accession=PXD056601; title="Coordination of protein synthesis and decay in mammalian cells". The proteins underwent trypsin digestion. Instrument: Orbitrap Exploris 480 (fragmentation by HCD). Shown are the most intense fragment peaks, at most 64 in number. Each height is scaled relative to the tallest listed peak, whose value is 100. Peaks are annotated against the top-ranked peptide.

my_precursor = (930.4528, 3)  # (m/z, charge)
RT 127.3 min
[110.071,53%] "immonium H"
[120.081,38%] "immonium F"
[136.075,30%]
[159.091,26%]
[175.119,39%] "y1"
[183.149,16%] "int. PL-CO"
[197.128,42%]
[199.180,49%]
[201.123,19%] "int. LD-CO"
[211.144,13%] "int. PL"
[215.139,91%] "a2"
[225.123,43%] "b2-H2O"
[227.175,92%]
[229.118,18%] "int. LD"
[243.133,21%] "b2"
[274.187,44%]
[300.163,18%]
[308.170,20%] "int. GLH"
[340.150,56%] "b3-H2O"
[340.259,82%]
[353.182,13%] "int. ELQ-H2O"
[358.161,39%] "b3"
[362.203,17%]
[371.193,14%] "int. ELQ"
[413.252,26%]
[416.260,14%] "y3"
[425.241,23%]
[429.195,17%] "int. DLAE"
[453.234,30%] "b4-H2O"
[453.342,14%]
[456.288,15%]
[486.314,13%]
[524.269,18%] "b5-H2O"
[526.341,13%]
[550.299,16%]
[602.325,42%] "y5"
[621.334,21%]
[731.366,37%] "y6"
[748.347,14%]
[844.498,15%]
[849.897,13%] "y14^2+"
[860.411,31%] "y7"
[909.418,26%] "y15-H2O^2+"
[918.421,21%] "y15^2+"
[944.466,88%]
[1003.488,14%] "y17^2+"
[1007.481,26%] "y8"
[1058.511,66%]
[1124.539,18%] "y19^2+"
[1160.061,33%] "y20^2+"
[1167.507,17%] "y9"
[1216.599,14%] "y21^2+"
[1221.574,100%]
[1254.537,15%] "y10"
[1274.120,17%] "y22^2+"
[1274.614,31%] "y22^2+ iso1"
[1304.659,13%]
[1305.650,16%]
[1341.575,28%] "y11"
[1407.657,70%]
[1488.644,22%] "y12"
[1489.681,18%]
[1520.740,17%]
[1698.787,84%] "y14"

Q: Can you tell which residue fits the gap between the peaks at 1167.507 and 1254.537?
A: Difference 87.030, in line with serine (S) (residue mass 87.032).

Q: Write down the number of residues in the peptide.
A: 24 amino acid residues.

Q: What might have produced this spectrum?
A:
- ELDLAELGLHPLFSSC[Carbamidomethyl]FEEGELQR, 99%

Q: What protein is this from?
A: ATP-dependent RNA helicase DDX54 (Ddx54, Q8K4L0), residues 537 to 560.

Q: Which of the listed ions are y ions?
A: y1, y3, y5, y6, y7, y8, y9, y10, y11, y12, y14, y15, y17, y19, y20, y21 and y22.